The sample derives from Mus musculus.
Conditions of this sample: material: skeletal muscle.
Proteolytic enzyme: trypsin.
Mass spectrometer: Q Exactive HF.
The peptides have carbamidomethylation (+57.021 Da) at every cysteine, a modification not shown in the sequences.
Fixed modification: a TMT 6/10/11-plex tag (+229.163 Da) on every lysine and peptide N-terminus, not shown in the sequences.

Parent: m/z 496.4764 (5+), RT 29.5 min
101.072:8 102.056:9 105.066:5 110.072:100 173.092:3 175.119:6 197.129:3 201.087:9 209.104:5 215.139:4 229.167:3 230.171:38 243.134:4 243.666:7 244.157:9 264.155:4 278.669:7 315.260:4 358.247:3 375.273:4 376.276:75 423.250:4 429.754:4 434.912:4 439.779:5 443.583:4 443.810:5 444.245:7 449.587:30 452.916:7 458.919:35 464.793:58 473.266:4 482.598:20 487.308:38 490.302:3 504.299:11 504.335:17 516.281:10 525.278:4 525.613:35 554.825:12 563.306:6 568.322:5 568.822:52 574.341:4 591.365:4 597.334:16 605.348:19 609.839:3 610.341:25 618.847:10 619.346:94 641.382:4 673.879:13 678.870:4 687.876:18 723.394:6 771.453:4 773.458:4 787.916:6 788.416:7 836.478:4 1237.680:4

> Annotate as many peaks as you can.
y1 +K = 376.276 | y2 +Q = 504.335 | y3 +S = 591.365 | b2^2 +QK = 358.247 | b3^2 +Y = 439.779 | b4^2 +E = 504.299 | b5^2 +E = 568.822 | b6 +T = 1237.680 | b6^2 = 619.346 | b7^2 +H = 687.876 | b7^3 = 458.919 | b8^2 +A = 723.394 | b8^3 = 482.598 | b9^2 +E = 787.916 | b9^3 = 525.613 | b10^3 +L = 563.306 | y2-17 = 487.308 | y2-17^2 = 244.157 | y3-17 = 574.341 | b6-18^2 = 610.341 | b7-18^2 = 678.870 | internal AE-28 = 173.092 | internal AE = 201.087 | internal HA = 209.104 | internal EL-28 = 215.139 | internal EL = 243.134 | imm. Q = 101.072 | imm. E = 102.056 | imm. H = 110.072 | whole tag = 230.171 | b9^2 13C = 788.416

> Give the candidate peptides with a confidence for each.
QKYEETHAELEASQK
Conf.: confident, 99%

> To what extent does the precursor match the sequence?
theoretical_mz=496.4747; error=+3.5 ppm.

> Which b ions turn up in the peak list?
b2, b3, b4, b5, b6, b7, b8, b9 and b10.